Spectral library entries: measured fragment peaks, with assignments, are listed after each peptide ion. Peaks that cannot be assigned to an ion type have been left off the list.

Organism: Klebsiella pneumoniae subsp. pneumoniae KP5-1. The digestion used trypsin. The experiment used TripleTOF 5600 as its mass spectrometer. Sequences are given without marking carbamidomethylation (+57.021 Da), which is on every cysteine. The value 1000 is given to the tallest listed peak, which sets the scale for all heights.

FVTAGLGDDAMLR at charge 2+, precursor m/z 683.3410
219.149/190(a2+) 247.150/217(b2+) 348.189/139(b3+) 476.250/112(b5+) 490.282/207(y4+)
560.289/399(y11++) 720.355/182(y6+) 777.347/721(y7+) 890.435/174(y8+) 947.444/757(b10+)
1018.488/415(y10+) 1119.530/971(y11+) 1365.680/1000(parent+)
Chance of being right: 99%

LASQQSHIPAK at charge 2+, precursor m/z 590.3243
185.130/177(b2+) 216.098/54(internal SQ) 218.149/62(y2+) 272.158/46(b3+) 315.204/1000(y3+)
338.182/54(internal SHI) 428.289/115(y4+) 466.236/69(internal QSHI) 498.264/423(y9++) 528.269/65(b5+)
533.783/138(y10++) 565.343/108(y5+) 652.375/269(y6+) 724.365/141(a7+) 734.352/131(b7-H2O+)
752.368/338(b7+) 763.394/92(y7-NH3+) 780.439/285(y7+) 837.449/162(a8+) 847.416/110(b8-H2O+)
865.448/700(b8+) 890.496/64(y8-H2O+) 891.476/70(y8-NH3+) 908.492/85(y8+) 962.482/56(b9+)
977.520/77(y9-H2O+) 995.528/384(y9+) 1015.505/46(b10-H2O+) 1033.546/146(b10+) 1048.548/49(y10-H2O+)
1066.574/100(y10+)
Chance of being right: 99%

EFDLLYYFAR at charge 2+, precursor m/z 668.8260
229.135/79(y2-NH3+) 246.156/120(y2+) 249.124/238(a2+) 259.110/79(b2-H2O+) 487.229/170(b4-H2O+)
556.284/400(y4+) 719.354/1000(y5+) 763.372/118(b6-H2O+) 832.411/276(y6+) 1060.540/396(y8+)
Chance of being right: 99%

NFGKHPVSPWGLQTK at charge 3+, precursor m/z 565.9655
231.138/175(y2-NH3+) 234.125/402(a2+) 323.176/158(internal GKH) 415.226/232(y7++) 489.289/166(y4+)
560.284/210(parent-NH3+++) 681.327/231(b6+) 732.390/423(y6+) 752.406/432(a7+) 780.417/131(b7+)
829.466/766(y7+) 850.430/131(b8-NH3+) 867.444/432(b8+) 916.492/1000(y8+) 946.482/133(b9-H2O+)
1015.529/131(y9+) 1112.602/402(y10+) 1133.566/490(b10-NH3+) 1249.697/167(y11+) 1434.766/764(y13+)
1581.810/300(y14+)
Chance of being right: 99%